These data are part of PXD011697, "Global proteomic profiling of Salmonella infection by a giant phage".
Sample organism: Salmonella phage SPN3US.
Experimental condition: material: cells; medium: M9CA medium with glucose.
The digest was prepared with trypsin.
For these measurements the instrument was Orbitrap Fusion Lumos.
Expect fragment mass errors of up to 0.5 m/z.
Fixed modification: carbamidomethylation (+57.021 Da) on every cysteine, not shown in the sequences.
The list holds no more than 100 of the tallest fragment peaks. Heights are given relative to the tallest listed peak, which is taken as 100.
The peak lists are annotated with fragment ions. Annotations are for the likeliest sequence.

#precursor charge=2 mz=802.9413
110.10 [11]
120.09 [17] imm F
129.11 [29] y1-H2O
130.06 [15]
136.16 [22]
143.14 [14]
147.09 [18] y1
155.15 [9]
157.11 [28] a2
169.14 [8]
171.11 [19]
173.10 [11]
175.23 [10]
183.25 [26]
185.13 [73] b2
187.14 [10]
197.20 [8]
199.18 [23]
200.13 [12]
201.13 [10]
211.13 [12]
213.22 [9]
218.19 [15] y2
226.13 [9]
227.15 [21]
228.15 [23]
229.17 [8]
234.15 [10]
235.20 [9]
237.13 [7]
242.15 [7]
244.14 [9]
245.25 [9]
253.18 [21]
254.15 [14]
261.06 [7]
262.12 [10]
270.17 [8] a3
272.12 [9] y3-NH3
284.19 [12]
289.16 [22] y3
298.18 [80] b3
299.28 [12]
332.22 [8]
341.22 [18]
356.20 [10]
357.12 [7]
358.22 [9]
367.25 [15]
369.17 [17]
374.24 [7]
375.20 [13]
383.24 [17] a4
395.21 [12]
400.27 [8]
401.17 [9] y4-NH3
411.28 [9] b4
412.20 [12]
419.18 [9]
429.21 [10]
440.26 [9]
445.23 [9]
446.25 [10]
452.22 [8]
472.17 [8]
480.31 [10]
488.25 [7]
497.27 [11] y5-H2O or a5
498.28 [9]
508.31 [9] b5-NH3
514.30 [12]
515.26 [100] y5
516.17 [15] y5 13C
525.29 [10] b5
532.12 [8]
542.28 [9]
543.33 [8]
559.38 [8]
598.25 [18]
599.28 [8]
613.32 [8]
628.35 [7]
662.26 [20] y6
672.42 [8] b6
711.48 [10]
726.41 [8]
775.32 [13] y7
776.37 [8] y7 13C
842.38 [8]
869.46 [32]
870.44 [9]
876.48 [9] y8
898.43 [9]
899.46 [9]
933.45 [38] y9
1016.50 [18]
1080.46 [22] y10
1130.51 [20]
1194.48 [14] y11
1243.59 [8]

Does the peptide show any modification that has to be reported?
Yes. The peptide carries the following: oxidation on M10.

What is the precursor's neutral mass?
1603.868 Da = 2 × (m/z − 1.00728).

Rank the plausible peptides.
LAILNFGTLM(ox)PEAAK
Probability: 99%

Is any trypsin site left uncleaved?
Missed cleavages: none.